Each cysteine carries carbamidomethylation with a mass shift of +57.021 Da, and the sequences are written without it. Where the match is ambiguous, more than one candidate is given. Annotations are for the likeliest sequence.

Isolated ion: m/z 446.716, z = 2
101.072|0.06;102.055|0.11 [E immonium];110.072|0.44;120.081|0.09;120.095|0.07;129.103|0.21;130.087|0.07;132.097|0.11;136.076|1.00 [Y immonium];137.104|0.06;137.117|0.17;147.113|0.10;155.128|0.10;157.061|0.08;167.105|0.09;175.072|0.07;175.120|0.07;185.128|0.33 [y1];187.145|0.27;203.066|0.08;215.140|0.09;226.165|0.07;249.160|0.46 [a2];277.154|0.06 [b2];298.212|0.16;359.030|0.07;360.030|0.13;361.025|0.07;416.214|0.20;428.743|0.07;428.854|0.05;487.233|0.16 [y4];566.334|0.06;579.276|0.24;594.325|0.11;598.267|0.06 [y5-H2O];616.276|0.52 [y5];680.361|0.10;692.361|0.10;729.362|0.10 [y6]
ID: YIEACAR[Label:13C(6)15N(4)]
How sure: near certain, 98%
Other possibilities: none
Modifications: a heavy SILAC label on R7
Formula: C31[13C]6H59N7[15N]4O12S
Matched intensity: 43%
Backbone bonds with an ion: 4 of 6
Source protein: UDP-glucose 6-dehydrogenase (UGDH, O60701)
Precursor neutral mass: 891.417 Da
Residues whose order the peaks leave open: A4-A6

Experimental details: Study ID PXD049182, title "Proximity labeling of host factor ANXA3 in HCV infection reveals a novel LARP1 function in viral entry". Sample conditions: organism: Homo sapiens; hepatitis C virus; strain: Huh7.5; material: cell lysate streptavidin pull-down; extract: biotinylated proteins, streptavidin enrichment, in-gel trypsin digest. Digestion was done with trypsin. The fragmentation method was HCD, and the measurements were made on Q Exactive.